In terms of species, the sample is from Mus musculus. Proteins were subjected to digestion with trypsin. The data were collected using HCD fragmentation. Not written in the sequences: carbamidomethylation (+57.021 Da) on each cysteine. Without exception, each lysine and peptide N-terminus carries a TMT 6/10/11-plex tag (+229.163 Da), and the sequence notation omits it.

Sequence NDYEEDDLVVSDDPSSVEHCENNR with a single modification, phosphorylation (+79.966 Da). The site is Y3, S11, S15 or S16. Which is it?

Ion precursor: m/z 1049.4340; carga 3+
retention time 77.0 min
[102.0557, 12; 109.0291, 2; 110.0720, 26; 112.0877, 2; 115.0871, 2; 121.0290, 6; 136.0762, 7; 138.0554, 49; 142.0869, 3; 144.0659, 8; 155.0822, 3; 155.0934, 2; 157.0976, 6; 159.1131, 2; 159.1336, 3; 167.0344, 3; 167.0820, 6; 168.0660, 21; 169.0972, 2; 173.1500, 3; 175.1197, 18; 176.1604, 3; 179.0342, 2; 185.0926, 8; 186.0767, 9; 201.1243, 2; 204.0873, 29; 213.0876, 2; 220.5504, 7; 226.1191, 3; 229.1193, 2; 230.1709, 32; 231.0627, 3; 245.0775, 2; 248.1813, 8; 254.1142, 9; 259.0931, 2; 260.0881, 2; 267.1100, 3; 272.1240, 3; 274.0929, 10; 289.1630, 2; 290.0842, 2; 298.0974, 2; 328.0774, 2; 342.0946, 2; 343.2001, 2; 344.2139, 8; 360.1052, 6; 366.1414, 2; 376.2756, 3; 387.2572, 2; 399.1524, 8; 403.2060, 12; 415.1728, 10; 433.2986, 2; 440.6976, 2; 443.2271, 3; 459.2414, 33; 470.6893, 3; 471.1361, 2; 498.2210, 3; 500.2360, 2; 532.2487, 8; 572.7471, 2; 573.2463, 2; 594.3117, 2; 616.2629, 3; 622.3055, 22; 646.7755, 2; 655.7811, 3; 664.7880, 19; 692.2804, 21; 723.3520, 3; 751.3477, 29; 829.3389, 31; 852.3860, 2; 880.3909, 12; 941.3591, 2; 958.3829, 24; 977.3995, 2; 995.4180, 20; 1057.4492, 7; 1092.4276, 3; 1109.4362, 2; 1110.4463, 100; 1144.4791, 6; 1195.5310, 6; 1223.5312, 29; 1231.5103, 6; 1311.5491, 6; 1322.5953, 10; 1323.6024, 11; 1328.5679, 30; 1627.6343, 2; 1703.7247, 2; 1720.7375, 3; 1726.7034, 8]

The modification must be on S11, not on S15, to fit y11++ at 664.7880, y10 at 1231.5103 and y11 at 1328.5679. Putting the modification on S11 matches y11++ at 664.7880, y9 at 1144.4791 and y11 at 1328.5679; putting it on S16 does not. The signal assigned to b4 at 751.3477, b7 at 1110.4463 and b8 at 1223.5312 is compatible with S11 and not with Y3. The site turns out to be S11: NDYEEDDLVVS[Phospho]DDPSSVEHCENNR.

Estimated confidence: 99%
Peak labels:
102.06  imm. E
110.07  imm. H
112.09  imm. R-NH3
136.08  imm. Y
157.10  int PS-CO
167.08  int PS-H2O
175.12  y1
185.09  int PS
201.12  int DL-CO
213.09  int DP
229.12  int DL
230.17  tag ion
231.06  int DD
245.08  int ED
254.11  int PSS-H2O
259.09  int EE
267.11  int EH
272.12  int PSS
289.16  y2
298.10  int HC
342.09  int EDD-H2O
344.21  b1
360.11  int EDD
366.14  int VVS[Phospho]
403.21  y3
415.17  y6++
459.24  b2
470.69  y7-H2O++
500.24  int PSSVE
532.25  y4
572.75  y9++
573.25  y9++ 13C
594.31  a3
616.26  y10++
622.31  b3
655.78  y11-H2O++
664.79  y11++
692.28  y5
723.35  a4
751.35  b4
829.34  y6
880.39  b5
941.36  y7-NH3
958.38  y7
977.40  b6-H2O
995.42  b6
1057.45  y8
1092.43  b7-H2O
1110.45  b7
1144.48  y9
1195.53  a8
1223.53  b8
1231.51  y10
1311.55  y11-NH3
1322.60  b9
1323.60  b9 13C
1328.57  y11
1627.63  y14-H3PO4
1720.74  b13-H3PO4
1726.70  y15-H3PO4